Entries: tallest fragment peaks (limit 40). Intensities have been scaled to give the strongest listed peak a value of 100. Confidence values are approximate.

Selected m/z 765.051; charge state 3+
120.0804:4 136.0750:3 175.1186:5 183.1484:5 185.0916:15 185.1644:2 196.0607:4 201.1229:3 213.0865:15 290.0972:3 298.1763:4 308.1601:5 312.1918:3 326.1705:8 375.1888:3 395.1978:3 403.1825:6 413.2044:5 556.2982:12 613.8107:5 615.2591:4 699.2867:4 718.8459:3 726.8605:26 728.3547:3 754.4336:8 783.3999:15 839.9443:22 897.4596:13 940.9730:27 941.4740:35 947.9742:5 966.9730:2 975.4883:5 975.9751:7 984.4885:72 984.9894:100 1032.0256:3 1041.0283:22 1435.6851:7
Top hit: DPISSDIIPEDELDRFYLR
Probability: 0.99
Competing matches: none
Modified residues: none | Theoretical neutral mass: 2292.1274 Da | Share of listed intensity explained: 93% | Cleavages seen: 11 of 18 | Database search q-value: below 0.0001 | Order not fixed by the main ion series: D1-P2, P9-E10, E12-D14, R15-L18
Matched peaks:
y1: 175.1186
y5: 754.4336
y8++: 556.2982
y9++: 613.8107
y11++: 726.8605
y12++: 783.3999
y13++: 839.9443
y14++: 897.4596
y15++: 940.9730
y16++: 984.4885
y17++: 1041.0283
b2: 213.0865
b3: 326.1705
b4: 413.2044
b6: 615.2591
y11-NH3: 1435.6851
y16-H2O++: 975.4883
y16-NH3++: 975.9751
y17-H2O++: 1032.0256
b3-H2O: 308.1601
a2: 185.0916
a3: 298.1763
IS internal: 201.1229
SSD internal: 290.0972
ISSD internal: 403.1825
PEDELD internal: 699.2867
imm(F): 120.0804
imm(Y): 136.0750
y15++ 13C: 941.4740
y16++ 13C: 984.9894

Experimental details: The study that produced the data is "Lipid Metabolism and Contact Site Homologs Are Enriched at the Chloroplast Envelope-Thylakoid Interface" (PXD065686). Source species: Lathyrus oleraceus. Recorded for this sample: material: chloroplast membrane fraction; extract: sucrose gradient membrane fraction, in-gel tryptic digest. Proteins were subjected to digestion with trypsin. The peptides were measured on Orbitrap Eclipse.